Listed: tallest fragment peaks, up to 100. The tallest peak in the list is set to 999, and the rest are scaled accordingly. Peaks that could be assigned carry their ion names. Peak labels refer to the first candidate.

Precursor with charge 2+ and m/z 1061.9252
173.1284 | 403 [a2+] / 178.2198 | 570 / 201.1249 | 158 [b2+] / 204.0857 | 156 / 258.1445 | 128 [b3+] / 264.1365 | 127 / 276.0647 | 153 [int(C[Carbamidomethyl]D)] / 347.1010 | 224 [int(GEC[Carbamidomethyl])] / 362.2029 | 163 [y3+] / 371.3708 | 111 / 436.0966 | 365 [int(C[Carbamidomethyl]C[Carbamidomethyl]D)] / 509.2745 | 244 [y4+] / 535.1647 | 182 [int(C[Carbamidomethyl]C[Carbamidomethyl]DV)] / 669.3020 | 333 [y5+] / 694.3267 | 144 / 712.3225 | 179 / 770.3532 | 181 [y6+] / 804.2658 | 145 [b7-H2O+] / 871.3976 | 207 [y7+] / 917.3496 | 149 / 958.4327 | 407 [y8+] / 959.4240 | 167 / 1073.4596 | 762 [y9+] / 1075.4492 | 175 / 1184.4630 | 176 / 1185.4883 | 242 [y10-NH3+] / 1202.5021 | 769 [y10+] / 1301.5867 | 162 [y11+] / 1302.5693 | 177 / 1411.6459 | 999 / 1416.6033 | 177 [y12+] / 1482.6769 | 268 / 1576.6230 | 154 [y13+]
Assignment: SLGEC[Carbamidomethyl]C[Carbamidomethyl]DVEDSTTC[Carbamidomethyl]FNTK (confidence 99%)
Elemental formula: C83H131N23O36S3; Monoisotopic mass: 2121.8289 Da; Share of listed intensity explained: 62%; Cleavages seen: 13 of 17; Taxon: Macaca mulatta; Observed mass: 2121.836 Da

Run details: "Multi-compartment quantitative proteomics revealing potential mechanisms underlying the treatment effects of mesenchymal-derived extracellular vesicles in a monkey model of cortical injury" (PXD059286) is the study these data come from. Source organism: Macaca mulatta. Experimental condition: material: depleted plasma; health: cortical injury of primary motor cortex; time: 14 days after injury (before second infusion). Protease used: trypsin. Spectra from Orbitrap Fusion Lumos, fragmentation method HCD.